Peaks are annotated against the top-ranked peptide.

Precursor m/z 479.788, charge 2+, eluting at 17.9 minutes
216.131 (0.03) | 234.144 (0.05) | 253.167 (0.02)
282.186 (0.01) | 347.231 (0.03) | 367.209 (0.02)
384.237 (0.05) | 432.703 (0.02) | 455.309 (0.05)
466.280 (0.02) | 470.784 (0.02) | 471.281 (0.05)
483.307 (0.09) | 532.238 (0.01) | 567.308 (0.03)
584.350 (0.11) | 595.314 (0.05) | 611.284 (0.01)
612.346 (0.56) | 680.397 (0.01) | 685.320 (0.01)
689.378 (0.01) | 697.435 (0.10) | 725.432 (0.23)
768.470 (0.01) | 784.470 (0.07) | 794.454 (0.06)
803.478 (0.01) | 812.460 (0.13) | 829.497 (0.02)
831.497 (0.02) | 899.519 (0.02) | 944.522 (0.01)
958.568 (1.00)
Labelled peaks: y2 +SK (234.14) | y3 +I (347.23) | y6 +NVE (689.38) | b3 +RIN (384.24) | b4 +V (483.31) | b5 +E (612.35) | b6 +I (725.43) | b7 +S (812.46) | y2-H2O (216.13) | y7-H2O (784.47) | b2-NH3 (253.17) | b3-NH3 (367.21) | b4-NH3 (466.28) | b5-NH3 (595.31) | b7-H2O (794.45) | a4 (455.31) | a5 (584.35) | a6 (697.44) | prec-H2O++ (470.78) | prec-NH3++ (471.28) | prec (958.57)
Suggested sequence: RINVEISK, almost certain, 99%
Formula: C41H75N13O13 | Theoretical neutral mass: 957.5607 Da | Explained intensity: 93% | Bond coverage: 6 of 7 | Stretches of unproven order: R1-I2

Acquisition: Organism: Flavobacterium johnsoniae. The proteins underwent trypsin digestion. MS instrument: timsTOF Pro.